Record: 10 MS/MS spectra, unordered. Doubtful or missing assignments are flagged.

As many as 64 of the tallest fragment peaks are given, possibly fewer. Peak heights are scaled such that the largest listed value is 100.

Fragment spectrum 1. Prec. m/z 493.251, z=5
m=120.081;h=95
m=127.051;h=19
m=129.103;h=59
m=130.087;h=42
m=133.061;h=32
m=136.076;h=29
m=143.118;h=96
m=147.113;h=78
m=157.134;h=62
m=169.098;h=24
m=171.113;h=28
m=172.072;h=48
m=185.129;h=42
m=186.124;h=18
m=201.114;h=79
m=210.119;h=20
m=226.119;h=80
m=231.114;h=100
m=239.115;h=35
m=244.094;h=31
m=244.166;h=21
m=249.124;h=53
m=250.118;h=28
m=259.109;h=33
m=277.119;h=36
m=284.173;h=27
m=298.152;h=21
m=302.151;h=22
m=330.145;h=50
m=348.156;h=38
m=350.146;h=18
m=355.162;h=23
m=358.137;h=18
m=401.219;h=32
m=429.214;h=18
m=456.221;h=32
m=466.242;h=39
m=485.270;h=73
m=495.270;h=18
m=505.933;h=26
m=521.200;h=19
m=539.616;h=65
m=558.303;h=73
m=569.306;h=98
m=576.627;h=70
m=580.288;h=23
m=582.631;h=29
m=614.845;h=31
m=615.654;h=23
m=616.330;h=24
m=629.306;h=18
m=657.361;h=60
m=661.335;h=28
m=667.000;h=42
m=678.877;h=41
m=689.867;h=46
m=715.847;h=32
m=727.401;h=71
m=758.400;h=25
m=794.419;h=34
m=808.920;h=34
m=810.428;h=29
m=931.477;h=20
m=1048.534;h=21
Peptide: none found

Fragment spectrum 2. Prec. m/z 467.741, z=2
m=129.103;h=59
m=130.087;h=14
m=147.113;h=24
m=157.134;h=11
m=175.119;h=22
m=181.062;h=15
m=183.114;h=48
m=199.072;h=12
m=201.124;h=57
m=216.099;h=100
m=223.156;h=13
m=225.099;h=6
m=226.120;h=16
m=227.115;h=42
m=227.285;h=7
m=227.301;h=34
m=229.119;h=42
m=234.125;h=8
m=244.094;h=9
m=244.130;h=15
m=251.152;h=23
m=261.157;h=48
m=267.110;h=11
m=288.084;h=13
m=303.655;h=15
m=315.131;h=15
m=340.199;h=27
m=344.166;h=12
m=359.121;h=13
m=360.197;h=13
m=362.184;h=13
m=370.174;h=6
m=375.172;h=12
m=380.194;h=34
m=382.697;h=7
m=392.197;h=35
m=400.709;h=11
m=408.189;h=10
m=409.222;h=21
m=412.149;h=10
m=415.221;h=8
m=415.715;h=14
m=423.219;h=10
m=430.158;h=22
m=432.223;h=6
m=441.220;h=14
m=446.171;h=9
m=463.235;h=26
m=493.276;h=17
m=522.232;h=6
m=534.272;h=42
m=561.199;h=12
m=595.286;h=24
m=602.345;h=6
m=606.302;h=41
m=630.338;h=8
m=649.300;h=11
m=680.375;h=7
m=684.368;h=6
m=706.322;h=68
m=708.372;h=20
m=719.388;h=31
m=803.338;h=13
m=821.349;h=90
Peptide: SQLHELHA
Confidence: low, 60%
Peak annotations:
m=129.103;h=59 none
m=130.087;h=14 none
m=147.113;h=24 none
m=157.134;h=11 none
m=175.119;h=22 none
m=181.062;h=15 none
m=183.114;h=48 none
m=199.072;h=12 b2-NH3
m=201.124;h=57 none
m=216.099;h=100 b2
m=223.156;h=13 none
m=225.099;h=6 none
m=226.120;h=16 y4-H2O++
m=227.115;h=42 y2
m=227.285;h=7 none
m=227.301;h=34 none
m=229.119;h=42 none
m=234.125;h=8 none
m=244.094;h=9 none
m=244.130;h=15 none
m=251.152;h=23 none
m=261.157;h=48 none
m=267.110;h=11 none
m=288.084;h=13 none
m=303.655;h=15 y5++
m=315.131;h=15 none
m=340.199;h=27 y3
m=344.166;h=12 none
m=359.121;h=13 none
m=360.197;h=13 y6++
m=362.184;h=13 int(LHE-H2O)
m=370.174;h=6 none
m=375.172;h=12 none
m=380.194;h=34 int(LHE)
m=382.697;h=7 none
m=392.197;h=35 none
m=400.709;h=11 none
m=408.189;h=10 none
m=409.222;h=21 none
m=412.149;h=10 none
m=415.221;h=8 y7-H2O++
m=415.715;h=14 y7-NH3++
m=423.219;h=10 b7++
m=430.158;h=22 none
m=432.223;h=6 none
m=441.220;h=14 none
m=446.171;h=9 none
m=463.235;h=26 none
m=493.276;h=17 int(LHEL)
m=522.232;h=6 none
m=534.272;h=42 none
m=561.199;h=12 none
m=595.286;h=24 b5
m=602.345;h=6 none
m=606.302;h=41 y5
m=630.338;h=8 none
m=649.300;h=11 none
m=680.375;h=7 a6
m=684.368;h=6 none
m=706.322;h=68 none
m=708.372;h=20 b6
m=719.388;h=31 y6
m=803.338;h=13 none
m=821.349;h=90 none

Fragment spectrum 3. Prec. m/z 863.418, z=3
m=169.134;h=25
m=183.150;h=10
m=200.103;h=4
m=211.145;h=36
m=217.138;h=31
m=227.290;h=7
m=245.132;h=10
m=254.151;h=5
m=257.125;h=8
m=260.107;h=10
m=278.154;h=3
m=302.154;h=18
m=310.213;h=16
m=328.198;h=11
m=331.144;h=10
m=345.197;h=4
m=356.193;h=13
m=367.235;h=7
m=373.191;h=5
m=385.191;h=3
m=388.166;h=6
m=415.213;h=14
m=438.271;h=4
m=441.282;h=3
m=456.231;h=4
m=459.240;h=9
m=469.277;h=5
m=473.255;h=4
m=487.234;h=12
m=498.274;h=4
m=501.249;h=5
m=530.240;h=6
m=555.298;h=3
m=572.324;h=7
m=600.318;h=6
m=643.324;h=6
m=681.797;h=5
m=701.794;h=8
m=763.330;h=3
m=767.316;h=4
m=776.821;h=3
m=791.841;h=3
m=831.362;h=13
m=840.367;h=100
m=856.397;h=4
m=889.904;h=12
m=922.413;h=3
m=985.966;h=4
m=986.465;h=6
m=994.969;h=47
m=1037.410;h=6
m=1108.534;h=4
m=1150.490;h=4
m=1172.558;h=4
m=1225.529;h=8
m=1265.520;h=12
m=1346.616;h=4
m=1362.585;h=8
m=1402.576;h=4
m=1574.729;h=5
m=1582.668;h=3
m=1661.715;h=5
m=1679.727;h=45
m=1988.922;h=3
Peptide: IMGAAGVPLVPGYHGH[Oxidation]EQDIDHMK
Confidence: high, 98%
Peak annotations:
m=169.134;h=25 none
m=183.150;h=10 int(PL-CO)
m=200.103;h=4 int(GAA)
m=211.145;h=36 int(PL)
m=217.138;h=31 a2
m=227.290;h=7 none
m=245.132;h=10 b2
m=254.151;h=5 int(GVP)
m=257.125;h=8 int(GAAG)
m=260.107;h=10 int(MGA)
m=278.154;h=3 y2
m=302.154;h=18 b3
m=310.213;h=16 int(VPL)
m=328.198;h=11 none
m=331.144;h=10 int(MGAA)
m=345.197;h=4 a4
m=356.193;h=13 none
m=367.235;h=7 int(GVPL)
m=373.191;h=5 b4
m=385.191;h=3 none
m=388.166;h=6 none
m=415.213;h=14 y3
m=438.271;h=4 none
m=441.282;h=3 none
m=456.231;h=4 none
m=459.240;h=9 none
m=469.277;h=5 none
m=473.255;h=4 a6
m=487.234;h=12 none
m=498.274;h=4 none
m=501.249;h=5 b6
m=530.240;h=6 y4
m=555.298;h=3 none
m=572.324;h=7 a7
m=600.318;h=6 b7
m=643.324;h=6 y5
m=681.797;h=5 y11++
m=701.794;h=8 none
m=763.330;h=3 y12++
m=767.316;h=4 none
m=776.821;h=3 none
m=791.841;h=3 y13++
m=831.362;h=13 y14-H2O++
m=840.367;h=100 y14++
m=856.397;h=4 none
m=889.904;h=12 y15++
m=922.413;h=3 none
m=985.966;h=4 y17-H2O++
m=986.465;h=6 y17-NH3++
m=994.969;h=47 y17++
m=1037.410;h=6 none
m=1108.534;h=4 y20++
m=1150.490;h=4 y9-H2O
m=1172.558;h=4 y22++
m=1225.529;h=8 y10
m=1265.520;h=12 none
m=1346.616;h=4 none
m=1362.585;h=8 y11
m=1402.576;h=4 none
m=1574.729;h=5 none
m=1582.668;h=3 y13
m=1661.715;h=5 y14-H2O
m=1679.727;h=45 y14
m=1988.922;h=3 y17

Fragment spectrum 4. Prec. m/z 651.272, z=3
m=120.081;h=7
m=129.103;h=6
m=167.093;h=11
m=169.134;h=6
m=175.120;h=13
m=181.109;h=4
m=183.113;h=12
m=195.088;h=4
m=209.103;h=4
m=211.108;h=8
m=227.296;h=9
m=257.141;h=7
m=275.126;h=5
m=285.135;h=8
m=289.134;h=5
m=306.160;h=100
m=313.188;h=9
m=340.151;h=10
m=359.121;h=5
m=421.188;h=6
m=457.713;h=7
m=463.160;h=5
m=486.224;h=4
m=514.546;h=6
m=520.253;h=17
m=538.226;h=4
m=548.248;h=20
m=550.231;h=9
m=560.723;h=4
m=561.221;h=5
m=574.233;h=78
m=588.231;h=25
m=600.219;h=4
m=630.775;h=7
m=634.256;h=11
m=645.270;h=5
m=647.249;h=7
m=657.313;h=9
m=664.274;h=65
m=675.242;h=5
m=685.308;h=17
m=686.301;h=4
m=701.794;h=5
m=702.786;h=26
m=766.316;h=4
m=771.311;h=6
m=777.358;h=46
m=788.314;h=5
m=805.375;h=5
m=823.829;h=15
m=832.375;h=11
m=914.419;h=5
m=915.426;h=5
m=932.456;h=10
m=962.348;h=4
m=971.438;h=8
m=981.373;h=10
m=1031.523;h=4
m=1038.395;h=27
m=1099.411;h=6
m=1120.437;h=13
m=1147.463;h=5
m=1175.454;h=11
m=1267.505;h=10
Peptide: [Gln->pyro-Glu]-QVEAHHFC[Methylthio]GHINEDMR
Confidence: high, 99%
Peak annotations:
m=120.081;h=7 imm(F)
m=129.103;h=6 none
m=167.093;h=11 int(GH-CO)
m=169.134;h=6 none
m=175.120;h=13 y1
m=181.109;h=4 int(AH-CO)
m=183.113;h=12 a2
m=195.088;h=4 int(GH)
m=209.103;h=4 int(AH)
m=211.108;h=8 b2
m=227.296;h=9 none
m=257.141;h=7 int(HF-CO)
m=275.126;h=5 int(HH)
m=285.135;h=8 int(HF)
m=289.134;h=5 y2-NH3
m=306.160;h=100 y2
m=313.188;h=9 none
m=340.151;h=10 b3
m=359.121;h=5 int(NED)
m=421.188;h=6 y3
m=457.713;h=7 y7++
m=463.160;h=5 none
m=486.224;h=4 y8++
m=514.546;h=6 none
m=520.253;h=17 a5
m=538.226;h=4 y13+++
m=548.248;h=20 b5
m=550.231;h=9 y4
m=560.723;h=4 y9++
m=561.221;h=5 y9++ 13C
m=574.233;h=78 none
m=588.231;h=25 b10++
m=600.219;h=4 none
m=630.775;h=7 none
m=634.256;h=11 y10++
m=645.270;h=5 prec-H2O+++
m=647.249;h=7 y5-NH3
m=657.313;h=9 a6
m=664.274;h=65 y5
m=675.242;h=5 none
m=685.308;h=17 b6
m=686.301;h=4 none
m=701.794;h=5 b12++
m=702.786;h=26 y11++
m=766.316;h=4 b13++
m=771.311;h=6 y12++
m=777.358;h=46 y6
m=788.314;h=5 none
m=805.375;h=5 none
m=823.829;h=15 b14++
m=832.375;h=11 b7
m=914.419;h=5 y7
m=915.426;h=5 y7 13C
m=932.456;h=10 none
m=962.348;h=4 none
m=971.438;h=8 y8
m=981.373;h=10 b8
m=1031.523;h=4 none
m=1038.395;h=27 b9
m=1099.411;h=6 none
m=1120.437;h=13 y9
m=1147.463;h=5 a10
m=1175.454;h=11 b10
m=1267.505;h=10 y10

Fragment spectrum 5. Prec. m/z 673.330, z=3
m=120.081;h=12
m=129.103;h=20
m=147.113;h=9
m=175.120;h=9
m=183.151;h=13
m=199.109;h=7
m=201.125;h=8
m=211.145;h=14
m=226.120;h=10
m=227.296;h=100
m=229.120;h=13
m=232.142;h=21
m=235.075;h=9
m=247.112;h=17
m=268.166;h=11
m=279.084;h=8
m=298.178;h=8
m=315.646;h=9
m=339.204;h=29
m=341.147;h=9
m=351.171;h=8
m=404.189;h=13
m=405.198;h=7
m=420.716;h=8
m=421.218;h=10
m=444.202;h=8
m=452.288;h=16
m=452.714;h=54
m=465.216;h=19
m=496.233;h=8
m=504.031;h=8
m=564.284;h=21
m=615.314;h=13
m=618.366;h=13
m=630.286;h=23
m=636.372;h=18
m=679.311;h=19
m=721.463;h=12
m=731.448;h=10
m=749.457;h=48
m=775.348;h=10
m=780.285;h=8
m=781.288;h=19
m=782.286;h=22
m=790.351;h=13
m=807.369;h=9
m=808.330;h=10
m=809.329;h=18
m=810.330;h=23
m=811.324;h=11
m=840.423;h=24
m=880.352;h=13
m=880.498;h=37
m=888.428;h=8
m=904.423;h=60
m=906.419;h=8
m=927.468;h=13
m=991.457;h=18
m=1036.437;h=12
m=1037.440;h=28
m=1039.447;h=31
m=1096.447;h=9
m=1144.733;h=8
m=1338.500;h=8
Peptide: LPLGAPSLMM[Oxidation]SPQDVNM[Oxidation]GK
Confidence: fairly high, 90%
Alternatives: LPLGAPSLM[Oxidation]MSPQDVNM[Oxidation]GK (very low, 10%)
Peak annotations (best match):
m=120.081;h=12 none
m=129.103;h=20 y1-H2O
m=147.113;h=9 y1
m=175.120;h=9 none
m=183.151;h=13 a2
m=199.109;h=7 none
m=201.125;h=8 int(SL)
m=211.145;h=14 b2
m=226.120;h=10 int(PQ)
m=227.296;h=100 none
m=229.120;h=13 none
m=232.142;h=21 none
m=235.075;h=9 int(M[Oxidation]S)
m=247.112;h=17 none
m=268.166;h=11 int(PLG)
m=279.084;h=8 int(MM[Oxidation])
m=298.178;h=8 int(PSL)
m=315.646;h=9 none
m=339.204;h=29 int(PLGA)
m=341.147;h=9 int(PQD)
m=351.171;h=8 y3
m=404.189;h=13 y7++
m=405.198;h=7 none
m=420.716;h=8 y8-CH4SO++
m=421.218;h=10 none
m=444.202;h=8 y8-NH3++
m=452.288;h=16 b5
m=452.714;h=54 y8++
m=465.216;h=19 y4
m=496.233;h=8 y9++
m=504.031;h=8 none
m=564.284;h=21 y5
m=615.314;h=13 y6-CH4SO
m=618.366;h=13 b7-H2O
m=630.286;h=23 none
m=636.372;h=18 b7
m=679.311;h=19 y6
m=721.463;h=12 a8
m=731.448;h=10 b8-H2O
m=749.457;h=48 b8
m=775.348;h=10 y14-NH3++
m=780.285;h=8 none
m=781.288;h=19 none
m=782.286;h=22 none
m=790.351;h=13 y7-NH3
m=807.369;h=9 y7
m=808.330;h=10 none
m=809.329;h=18 none
m=810.330;h=23 none
m=811.324;h=11 none
m=840.423;h=24 y8-CH4SO
m=880.352;h=13 none
m=880.498;h=37 b9
m=888.428;h=8 none
m=904.423;h=60 y8
m=906.419;h=8 none
m=927.468;h=13 none
m=991.457;h=18 y9
m=1036.437;h=12 none
m=1037.440;h=28 none
m=1039.447;h=31 none
m=1096.447;h=9 none
m=1144.733;h=8 none
m=1338.500;h=8 none

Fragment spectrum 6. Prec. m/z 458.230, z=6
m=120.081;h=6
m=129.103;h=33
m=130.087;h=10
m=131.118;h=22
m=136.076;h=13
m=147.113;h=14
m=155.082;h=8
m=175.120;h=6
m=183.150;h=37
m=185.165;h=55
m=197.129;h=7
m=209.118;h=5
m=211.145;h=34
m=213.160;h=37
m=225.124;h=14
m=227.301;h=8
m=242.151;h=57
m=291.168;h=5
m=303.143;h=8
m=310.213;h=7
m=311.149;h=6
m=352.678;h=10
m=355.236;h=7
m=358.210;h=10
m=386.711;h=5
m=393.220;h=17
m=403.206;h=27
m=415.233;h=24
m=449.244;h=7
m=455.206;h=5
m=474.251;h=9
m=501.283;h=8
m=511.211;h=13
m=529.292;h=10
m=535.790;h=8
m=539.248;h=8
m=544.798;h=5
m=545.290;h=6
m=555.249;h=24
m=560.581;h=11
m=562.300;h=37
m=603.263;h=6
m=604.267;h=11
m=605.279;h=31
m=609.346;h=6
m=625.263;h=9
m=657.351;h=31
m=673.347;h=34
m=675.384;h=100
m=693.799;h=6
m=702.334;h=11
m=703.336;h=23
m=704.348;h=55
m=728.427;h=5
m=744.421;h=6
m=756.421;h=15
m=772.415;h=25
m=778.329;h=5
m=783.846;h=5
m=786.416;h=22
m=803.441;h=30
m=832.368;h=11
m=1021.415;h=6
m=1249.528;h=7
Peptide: RIM[Oxidation]GAAGVPLVPGYHGHEQDIDHMK
Confidence: fairly high, 90%
Peak annotations:
m=120.081;h=6 none
m=129.103;h=33 y1-H2O
m=130.087;h=10 y1-NH3
m=131.118;h=22 none
m=136.076;h=13 imm(Y)
m=147.113;h=14 y1
m=155.082;h=8 none
m=175.120;h=6 none
m=183.150;h=37 none
m=185.165;h=55 none
m=197.129;h=7 none
m=209.118;h=5 b3++
m=211.145;h=34 none
m=213.160;h=37 none
m=225.124;h=14 none
m=227.301;h=8 none
m=242.151;h=57 none
m=291.168;h=5 none
m=303.143;h=8 none
m=310.213;h=7 none
m=311.149;h=6 none
m=352.678;h=10 none
m=355.236;h=7 none
m=358.210;h=10 none
m=386.711;h=5 b8++
m=393.220;h=17 none
m=403.206;h=27 none
m=415.233;h=24 none
m=449.244;h=7 none
m=455.206;h=5 none
m=474.251;h=9 b4
m=501.283;h=8 none
m=511.211;h=13 none
m=529.292;h=10 none
m=535.790;h=8 none
m=539.248;h=8 none
m=544.798;h=5 none
m=545.290;h=6 b5
m=555.249;h=24 y14+++
m=560.581;h=11 none
m=562.300;h=37 none
m=603.263;h=6 none
m=604.267;h=11 none
m=605.279;h=31 none
m=609.346;h=6 b13-H2O++
m=625.263;h=9 none
m=657.351;h=31 none
m=673.347;h=34 b7
m=675.384;h=100 none
m=693.799;h=6 none
m=702.334;h=11 none
m=703.336;h=23 none
m=704.348;h=55 none
m=728.427;h=5 none
m=744.421;h=6 a8
m=756.421;h=15 none
m=772.415;h=25 b8
m=778.329;h=5 none
m=783.846;h=5 y13++
m=786.416;h=22 none
m=803.441;h=30 none
m=832.368;h=11 y14++
m=1021.415;h=6 none
m=1249.528;h=7 none

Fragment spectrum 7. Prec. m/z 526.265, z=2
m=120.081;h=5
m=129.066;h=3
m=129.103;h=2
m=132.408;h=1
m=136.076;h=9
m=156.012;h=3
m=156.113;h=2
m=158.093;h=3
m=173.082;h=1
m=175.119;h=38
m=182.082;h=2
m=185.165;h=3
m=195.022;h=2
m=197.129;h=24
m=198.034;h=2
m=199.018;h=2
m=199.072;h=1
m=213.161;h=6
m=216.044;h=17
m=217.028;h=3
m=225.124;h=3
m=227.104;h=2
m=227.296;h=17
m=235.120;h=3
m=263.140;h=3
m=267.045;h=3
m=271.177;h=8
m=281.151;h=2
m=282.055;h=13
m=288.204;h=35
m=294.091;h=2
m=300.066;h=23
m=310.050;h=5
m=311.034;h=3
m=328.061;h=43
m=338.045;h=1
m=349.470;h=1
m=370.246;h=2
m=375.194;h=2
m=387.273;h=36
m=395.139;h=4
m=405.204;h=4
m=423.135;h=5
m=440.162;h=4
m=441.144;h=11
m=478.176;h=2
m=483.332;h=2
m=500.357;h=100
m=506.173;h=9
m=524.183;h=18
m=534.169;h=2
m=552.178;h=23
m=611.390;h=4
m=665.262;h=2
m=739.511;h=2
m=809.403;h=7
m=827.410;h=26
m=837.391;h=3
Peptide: not identified

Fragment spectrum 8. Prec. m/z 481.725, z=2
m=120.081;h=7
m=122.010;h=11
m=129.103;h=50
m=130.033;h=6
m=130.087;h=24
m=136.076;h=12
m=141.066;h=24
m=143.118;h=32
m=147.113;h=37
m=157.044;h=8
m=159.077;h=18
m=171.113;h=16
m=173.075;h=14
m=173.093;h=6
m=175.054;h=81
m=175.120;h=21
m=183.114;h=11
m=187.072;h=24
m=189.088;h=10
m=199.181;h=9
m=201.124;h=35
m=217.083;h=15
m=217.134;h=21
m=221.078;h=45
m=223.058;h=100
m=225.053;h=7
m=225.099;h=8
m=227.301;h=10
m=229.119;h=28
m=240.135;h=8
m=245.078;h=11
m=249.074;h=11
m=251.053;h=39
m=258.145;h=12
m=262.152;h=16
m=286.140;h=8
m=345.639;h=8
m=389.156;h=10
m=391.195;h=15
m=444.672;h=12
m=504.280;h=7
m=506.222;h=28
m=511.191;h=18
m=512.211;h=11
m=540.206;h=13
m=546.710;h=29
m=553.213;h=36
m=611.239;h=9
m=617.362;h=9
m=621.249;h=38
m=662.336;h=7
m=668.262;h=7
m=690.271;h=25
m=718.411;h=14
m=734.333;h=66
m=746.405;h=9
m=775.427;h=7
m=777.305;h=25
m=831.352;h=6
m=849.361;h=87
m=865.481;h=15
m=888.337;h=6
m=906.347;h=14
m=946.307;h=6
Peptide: IDLDDESR
Confidence: high, 99%
Peak annotations:
m=120.081;h=7 none
m=122.010;h=11 none
m=129.103;h=50 none
m=130.033;h=6 none
m=130.087;h=24 none
m=136.076;h=12 none
m=141.066;h=24 none
m=143.118;h=32 none
m=147.113;h=37 none
m=157.044;h=8 none
m=159.077;h=18 none
m=171.113;h=16 none
m=173.075;h=14 none
m=173.093;h=6 none
m=175.054;h=81 none
m=175.120;h=21 y1
m=183.114;h=11 none
m=187.072;h=24 none
m=189.088;h=10 none
m=199.181;h=9 none
m=201.124;h=35 a2
m=217.083;h=15 none
m=217.134;h=21 none
m=221.078;h=45 none
m=223.058;h=100 none
m=225.053;h=7 none
m=225.099;h=8 none
m=227.301;h=10 none
m=229.119;h=28 b2
m=240.135;h=8 none
m=245.078;h=11 none
m=249.074;h=11 none
m=251.053;h=39 none
m=258.145;h=12 none
m=262.152;h=16 y2
m=286.140;h=8 none
m=345.639;h=8 none
m=389.156;h=10 none
m=391.195;h=15 y3
m=444.672;h=12 none
m=504.280;h=7 none
m=506.222;h=28 y4
m=511.191;h=18 none
m=512.211;h=11 none
m=540.206;h=13 none
m=546.710;h=29 none
m=553.213;h=36 none
m=611.239;h=9 none
m=617.362;h=9 none
m=621.249;h=38 y5
m=662.336;h=7 none
m=668.262;h=7 none
m=690.271;h=25 none
m=718.411;h=14 none
m=734.333;h=66 y6
m=746.405;h=9 none
m=775.427;h=7 none
m=777.305;h=25 none
m=831.352;h=6 y7-H2O
m=849.361;h=87 y7
m=865.481;h=15 none
m=888.337;h=6 none
m=906.347;h=14 none
m=946.307;h=6 none

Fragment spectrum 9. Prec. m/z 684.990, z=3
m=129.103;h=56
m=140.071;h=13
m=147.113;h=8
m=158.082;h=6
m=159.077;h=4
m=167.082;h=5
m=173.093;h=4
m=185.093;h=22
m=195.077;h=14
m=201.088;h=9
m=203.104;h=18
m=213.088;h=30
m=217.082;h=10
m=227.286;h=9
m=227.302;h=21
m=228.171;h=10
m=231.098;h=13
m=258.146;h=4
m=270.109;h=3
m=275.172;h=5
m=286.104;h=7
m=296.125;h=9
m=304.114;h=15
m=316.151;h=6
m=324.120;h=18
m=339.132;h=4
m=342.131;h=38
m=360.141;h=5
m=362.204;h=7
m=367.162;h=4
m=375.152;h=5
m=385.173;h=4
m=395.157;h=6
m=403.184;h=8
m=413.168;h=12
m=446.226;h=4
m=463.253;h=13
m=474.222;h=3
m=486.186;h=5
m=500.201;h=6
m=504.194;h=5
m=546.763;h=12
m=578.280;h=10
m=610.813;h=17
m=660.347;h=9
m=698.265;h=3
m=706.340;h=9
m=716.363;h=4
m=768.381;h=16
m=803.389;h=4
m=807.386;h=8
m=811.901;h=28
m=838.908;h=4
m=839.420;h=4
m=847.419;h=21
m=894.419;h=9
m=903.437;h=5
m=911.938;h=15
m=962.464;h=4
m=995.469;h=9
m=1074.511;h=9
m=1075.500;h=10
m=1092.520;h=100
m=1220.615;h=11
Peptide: no confident match

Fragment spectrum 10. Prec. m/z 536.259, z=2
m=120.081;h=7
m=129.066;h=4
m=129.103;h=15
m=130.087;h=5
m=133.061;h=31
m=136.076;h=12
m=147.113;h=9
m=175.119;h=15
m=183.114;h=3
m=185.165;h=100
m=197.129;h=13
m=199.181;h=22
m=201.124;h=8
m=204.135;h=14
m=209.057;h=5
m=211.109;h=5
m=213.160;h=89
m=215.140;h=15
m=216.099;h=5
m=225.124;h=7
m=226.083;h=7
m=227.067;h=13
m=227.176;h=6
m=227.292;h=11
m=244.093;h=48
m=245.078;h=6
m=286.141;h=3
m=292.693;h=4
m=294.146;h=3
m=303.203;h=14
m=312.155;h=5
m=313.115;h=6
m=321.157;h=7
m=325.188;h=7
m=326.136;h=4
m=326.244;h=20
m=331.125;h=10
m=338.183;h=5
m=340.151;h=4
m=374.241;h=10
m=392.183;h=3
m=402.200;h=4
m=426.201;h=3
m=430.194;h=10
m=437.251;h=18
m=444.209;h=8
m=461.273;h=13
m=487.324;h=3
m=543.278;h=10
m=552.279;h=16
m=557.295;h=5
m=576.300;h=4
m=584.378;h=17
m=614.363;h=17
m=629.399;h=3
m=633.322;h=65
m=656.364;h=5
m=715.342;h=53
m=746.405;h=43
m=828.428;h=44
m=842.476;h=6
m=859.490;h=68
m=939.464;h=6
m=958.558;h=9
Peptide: DQIYDVYR
Confidence: high, 98%
Peak annotations:
m=120.081;h=7 none
m=129.066;h=4 none
m=129.103;h=15 none
m=130.087;h=5 none
m=133.061;h=31 none
m=136.076;h=12 imm(Y)
m=147.113;h=9 none
m=175.119;h=15 y1
m=183.114;h=3 none
m=185.165;h=100 none
m=197.129;h=13 none
m=199.181;h=22 none
m=201.124;h=8 none
m=204.135;h=14 none
m=209.057;h=5 none
m=211.109;h=5 none
m=213.160;h=89 none
m=215.140;h=15 none
m=216.099;h=5 a2
m=225.124;h=7 none
m=226.083;h=7 b2-H2O
m=227.067;h=13 b2-NH3
m=227.176;h=6 none
m=227.292;h=11 none
m=244.093;h=48 b2
m=245.078;h=6 none
m=286.141;h=3 none
m=292.693;h=4 none
m=294.146;h=3 none
m=303.203;h=14 none
m=312.155;h=5 none
m=313.115;h=6 none
m=321.157;h=7 y2-NH3
m=325.188;h=7 none
m=326.136;h=4 none
m=326.244;h=20 none
m=331.125;h=10 none
m=338.183;h=5 y2
m=340.151;h=4 b3-NH3
m=374.241;h=10 none
m=392.183;h=3 int(IYD)
m=402.200;h=4 none
m=426.201;h=3 none
m=430.194;h=10 none
m=437.251;h=18 y3
m=444.209;h=8 none
m=461.273;h=13 none
m=487.324;h=3 none
m=543.278;h=10 none
m=552.279;h=16 y4
m=557.295;h=5 none
m=576.300;h=4 none
m=584.378;h=17 none
m=614.363;h=17 none
m=629.399;h=3 none
m=633.322;h=65 none
m=656.364;h=5 none
m=715.342;h=53 y5
m=746.405;h=43 none
m=828.428;h=44 y6
m=842.476;h=6 none
m=859.490;h=68 none
m=939.464;h=6 y7-NH3
m=958.558;h=9 none

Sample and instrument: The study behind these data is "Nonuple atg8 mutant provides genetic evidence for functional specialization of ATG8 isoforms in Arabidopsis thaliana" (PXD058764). This sample is of Arabidopsis thaliana origin. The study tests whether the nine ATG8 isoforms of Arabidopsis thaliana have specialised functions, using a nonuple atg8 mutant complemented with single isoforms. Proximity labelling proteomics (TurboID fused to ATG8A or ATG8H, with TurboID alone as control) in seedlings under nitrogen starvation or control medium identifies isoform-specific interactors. Experimental condition: strain: Col-0; material: seedlings, 7-day-old; extract: streptavidin pull-down of biotinylated proteins, on-bead trypsin digest. Cleavage enzyme: trypsin. Recorded with HCD fragmentation (instrument: Orbitrap Exploris 480).